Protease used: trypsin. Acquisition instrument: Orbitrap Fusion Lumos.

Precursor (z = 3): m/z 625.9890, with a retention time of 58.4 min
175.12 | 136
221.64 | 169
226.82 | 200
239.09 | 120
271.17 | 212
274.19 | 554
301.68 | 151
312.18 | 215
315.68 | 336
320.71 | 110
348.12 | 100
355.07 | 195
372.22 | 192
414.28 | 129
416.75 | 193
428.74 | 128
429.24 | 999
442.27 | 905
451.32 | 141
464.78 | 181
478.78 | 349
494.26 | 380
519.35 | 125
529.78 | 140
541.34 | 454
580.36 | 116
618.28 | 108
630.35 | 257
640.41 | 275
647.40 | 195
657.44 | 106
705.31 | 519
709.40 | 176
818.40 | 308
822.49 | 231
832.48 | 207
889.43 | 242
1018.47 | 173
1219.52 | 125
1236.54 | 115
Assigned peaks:
175.12,y1 +R
274.19,y2 +V
618.28,y5 +NDD
705.31,y6 +S
818.40,y7 +L
889.43,y8 +A
1018.47,y9 +E
1236.54,y10 +W[Dioxidation]
442.27,b1 +[TMTpro]-H
221.64,b1²⁺
541.34,b2 +V
271.17,b2²⁺
640.41,b3 +V
320.71,b3²⁺
494.26,b5²⁺ +W[Dioxidation]E
529.78,b6²⁺ +A
1219.52,y10-NH3
414.28,a1
348.12,int(W[Dioxidation]E)
Peptide matches:
#1 [TMTpro]-HVVW[Dioxidation]EALSNDDVR	90%
Chemical formula: C75[13C]7H127N21[15N]2O27 | Monoisotopic mass: 1874.9447 Da | Error: +0.2 ppm | From protein: Molybdopterin oxidoreductase, iron-sulfur binding subunit (hmoA, Q6MML9) | Residues: 216-228 | Taxon: Bdellovibrio bacteriovorus | Precursor neutral mass: 1874.945 Da | Order not shown by the fragments: N9-D11